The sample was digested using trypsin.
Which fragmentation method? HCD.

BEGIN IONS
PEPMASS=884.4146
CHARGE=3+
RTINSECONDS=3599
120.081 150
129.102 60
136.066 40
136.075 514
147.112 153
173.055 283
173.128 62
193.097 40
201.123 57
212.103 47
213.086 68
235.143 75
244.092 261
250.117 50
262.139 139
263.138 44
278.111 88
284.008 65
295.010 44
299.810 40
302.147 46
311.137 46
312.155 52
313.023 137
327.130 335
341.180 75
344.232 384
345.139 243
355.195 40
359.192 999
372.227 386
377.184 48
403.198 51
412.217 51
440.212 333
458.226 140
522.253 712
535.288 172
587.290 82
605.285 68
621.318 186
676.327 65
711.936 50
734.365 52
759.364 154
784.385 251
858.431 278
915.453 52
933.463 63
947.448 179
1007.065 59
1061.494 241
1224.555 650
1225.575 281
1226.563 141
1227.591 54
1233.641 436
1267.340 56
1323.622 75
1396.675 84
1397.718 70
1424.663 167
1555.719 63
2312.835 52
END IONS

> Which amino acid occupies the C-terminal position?
Lysine, written K.

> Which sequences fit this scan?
{"DGATLFATVGYMTVYNYYVYPDK": "99%"}

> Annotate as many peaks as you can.
m/z 120.081: immonium F
m/z 129.102: y1-H2O
m/z 136.075: immonium Y
m/z 147.112: y1
m/z 173.055: b2
m/z 173.128: internal TV-CO
m/z 201.123: internal TV
m/z 213.086: internal PD
m/z 235.143: internal VY-CO
m/z 244.092: b3
m/z 250.117: internal YN-CO
m/z 262.139: y2
m/z 263.138: internal VY
m/z 278.111: internal YN
m/z 327.130: b4-H2O
m/z 341.180: y3-H2O
m/z 345.139: b4
m/z 359.192: y3
m/z 377.184: internal VYN
m/z 440.212: b5-H2O
m/z 458.226: b5
m/z 522.253: y4
m/z 605.285: b6
m/z 621.318: y5
m/z 676.327: b7
m/z 759.364: b8-H2O
m/z 784.385: y6
m/z 858.431: b9-H2O
m/z 915.453: b10-H2O
m/z 933.463: b10
m/z 947.448: y7
m/z 1061.494: y8
m/z 1224.555: y9
m/z 1323.622: y10
m/z 1424.663: y11
m/z 1555.719: y12